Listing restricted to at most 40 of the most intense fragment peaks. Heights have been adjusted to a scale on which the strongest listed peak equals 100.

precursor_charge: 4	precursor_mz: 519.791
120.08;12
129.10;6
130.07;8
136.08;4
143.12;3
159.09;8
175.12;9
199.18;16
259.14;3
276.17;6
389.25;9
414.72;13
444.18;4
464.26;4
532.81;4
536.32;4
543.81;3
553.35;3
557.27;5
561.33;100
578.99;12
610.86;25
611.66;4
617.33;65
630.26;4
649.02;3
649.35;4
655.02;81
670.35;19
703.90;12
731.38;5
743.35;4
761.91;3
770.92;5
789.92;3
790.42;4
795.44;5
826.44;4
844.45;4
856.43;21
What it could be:
#1 LLDRGDWVGIRGTTFLTR (99%)
Elemental formula: C93H150N28O26
Bond coverage: 13 of 17
Species: Akkermansia muciniphila
Residues whose order the peaks leave open: G5-D6, I10-R11, G12-T14
Identified fragments: 175.12: y1+; 276.17: y2+; 389.25: y3+; 536.32: y4+; 795.44: y7+; 532.81: y9++; 561.33: y10++; 610.86: y11++; 703.90: y12++; 789.92: y14++; 578.99: y15+++; 617.33: y16+++; 655.02: y17+++; 670.35: b6+; 856.43: b7+; 770.92: b14++; 844.45: b15++; 259.14: y2-NH3+; 761.91: b14-H2O++; 199.18: a2+; 444.18: internal DRGD; 120.08: imm F; 159.09: imm W; 790.42: y14++ M+1

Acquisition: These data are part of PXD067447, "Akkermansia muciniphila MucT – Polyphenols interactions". The sample derives from Akkermansia muciniphila ATCC BAA-835. The sample: strain: MucT (ATCC BAA-835); material: cells; medium: basal medium; treatment: vehicle control; time: 12 h. Proteins were subjected to digestion with trypsin. Acquired on Orbitrap Exploris 480 with HCD.